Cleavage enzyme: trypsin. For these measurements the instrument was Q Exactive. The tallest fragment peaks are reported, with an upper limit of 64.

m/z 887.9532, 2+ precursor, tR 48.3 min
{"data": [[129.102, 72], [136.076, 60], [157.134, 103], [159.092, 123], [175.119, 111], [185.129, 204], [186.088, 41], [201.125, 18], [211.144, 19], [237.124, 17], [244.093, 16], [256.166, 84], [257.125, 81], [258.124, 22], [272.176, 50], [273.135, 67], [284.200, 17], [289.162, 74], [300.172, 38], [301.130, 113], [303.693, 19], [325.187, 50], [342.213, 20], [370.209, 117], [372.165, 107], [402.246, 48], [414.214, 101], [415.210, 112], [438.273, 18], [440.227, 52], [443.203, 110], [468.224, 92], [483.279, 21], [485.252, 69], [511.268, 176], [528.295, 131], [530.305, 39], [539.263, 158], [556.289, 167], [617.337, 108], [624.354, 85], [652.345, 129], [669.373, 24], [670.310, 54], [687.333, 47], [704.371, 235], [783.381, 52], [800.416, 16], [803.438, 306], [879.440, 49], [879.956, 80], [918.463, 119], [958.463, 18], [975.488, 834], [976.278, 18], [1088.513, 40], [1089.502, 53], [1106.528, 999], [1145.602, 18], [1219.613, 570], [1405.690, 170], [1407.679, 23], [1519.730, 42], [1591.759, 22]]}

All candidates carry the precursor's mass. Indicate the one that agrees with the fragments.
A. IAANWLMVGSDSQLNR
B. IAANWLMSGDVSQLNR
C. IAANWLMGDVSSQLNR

Option C. Per candidate, the matched b and y ions number 16 for A, 16 for B and 19 for C.

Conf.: 0.99
Peak labels: 175.119 -> y_1, 289.162 -> y_2, 402.246 -> y_3, 530.305 -> y_4, 617.337 -> y_5, 704.371 -> y_6, 803.438 -> y_7, 918.463 -> y_8, 975.488 -> y_9, 1106.528 -> y_10, 1219.613 -> y_11, 1405.690 -> y_12, 1519.730 -> y_13, 185.129 -> b_2, 256.166 -> b_3, 370.209 -> b_4, 556.289 -> b_5, 669.373 -> b_6, 800.416 -> b_7, 958.463 -> y_9-NH3, 1088.513 -> y_10-H2O, 1089.502 -> y_10-NH3, 539.263 -> b_5-NH3, 652.345 -> b_6-NH3, 783.381 -> b_7-NH3, 157.134 -> a_2, 342.213 -> a_4, 528.295 -> a_5, 879.440 -> precursor-NH3 2+, 186.088 -> int AN, 257.125 -> int AAN, 272.176 -> int WL-CO, 273.135 -> int NW-CO, 300.172 -> int WL, 301.130 -> int NW, 372.165 -> int ANW, 414.214 -> int NWL, 443.203 -> int AANW, 485.252 -> int ANWL, 159.092 -> immonium W